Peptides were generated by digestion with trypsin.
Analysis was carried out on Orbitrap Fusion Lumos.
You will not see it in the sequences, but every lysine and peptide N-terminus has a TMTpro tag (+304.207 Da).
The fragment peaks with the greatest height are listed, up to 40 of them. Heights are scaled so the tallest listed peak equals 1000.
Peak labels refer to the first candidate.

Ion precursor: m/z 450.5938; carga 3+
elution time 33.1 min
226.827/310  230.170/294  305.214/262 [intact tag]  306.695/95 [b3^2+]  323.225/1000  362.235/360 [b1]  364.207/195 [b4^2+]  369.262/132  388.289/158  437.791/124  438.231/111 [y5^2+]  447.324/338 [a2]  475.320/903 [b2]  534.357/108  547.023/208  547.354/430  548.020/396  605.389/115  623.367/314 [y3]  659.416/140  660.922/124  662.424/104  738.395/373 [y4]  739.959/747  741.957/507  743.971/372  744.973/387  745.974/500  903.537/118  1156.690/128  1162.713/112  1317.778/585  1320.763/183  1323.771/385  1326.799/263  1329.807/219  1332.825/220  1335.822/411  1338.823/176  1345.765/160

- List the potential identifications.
  GIHN[Deamidated]GDK [0.95]

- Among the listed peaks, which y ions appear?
  y3, y4 and y5.

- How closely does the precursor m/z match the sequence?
  By calculation the m/z is 450.5938, which means an error of 0.0 ppm.